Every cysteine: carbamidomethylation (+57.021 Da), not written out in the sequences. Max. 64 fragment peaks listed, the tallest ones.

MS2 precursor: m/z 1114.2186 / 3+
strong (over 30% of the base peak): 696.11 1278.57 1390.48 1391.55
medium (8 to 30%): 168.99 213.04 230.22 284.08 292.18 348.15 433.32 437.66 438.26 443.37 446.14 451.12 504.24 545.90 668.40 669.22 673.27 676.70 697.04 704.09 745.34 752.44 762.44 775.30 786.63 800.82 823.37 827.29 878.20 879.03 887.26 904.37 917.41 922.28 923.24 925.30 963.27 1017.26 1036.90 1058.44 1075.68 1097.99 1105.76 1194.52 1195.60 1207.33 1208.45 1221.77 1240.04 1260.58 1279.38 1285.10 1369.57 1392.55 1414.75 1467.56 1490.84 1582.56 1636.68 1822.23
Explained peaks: 284.08 -> y4 2+; 668.40 -> y5; 1194.52 -> y11; 1390.48 -> y13; 696.11 -> y13 2+; 752.44 -> y14 2+; 230.22 -> b3; 823.37 -> b8; 922.28 -> b9; 1207.33 -> b12; 1278.57 -> b13; 827.29 -> b16 2+; 504.24 -> b5-H2O; 904.37 -> b9-H2O; 1260.58 -> b13-H2O; 1195.60 -> y11 isotope; 1208.45 -> b12 isotope; 1279.38 -> b13 isotope; 1391.55 -> y13 isotope
Call: TGAYEVSDVLGDAPDYLAIPVGNAGNITAYWK
How sure: highly likely, 90%
Molecular formula: C152H226N36O49
Calculated mass: 3339.6299 Da
Intensity explained: 46%
Cleavages seen: 11 of 31
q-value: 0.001
Protein match: Threonine synthase (thrC, D6GPY9)
Species: Filifactor alocis

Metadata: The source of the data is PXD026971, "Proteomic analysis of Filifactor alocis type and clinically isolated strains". The origin of the sample is Filifactor alocis. Sample conditions: material: cells; medium: fastidious anaerobe agar; time: 3 days; extract: tryptic digest (PreOmics iST). The proteins were cleaved with trypsin. The mass spectrometer used was Orbitrap Fusion, with HCD as the fragmentation method. The fragment scans are low resolution (about ±0.5 m/z).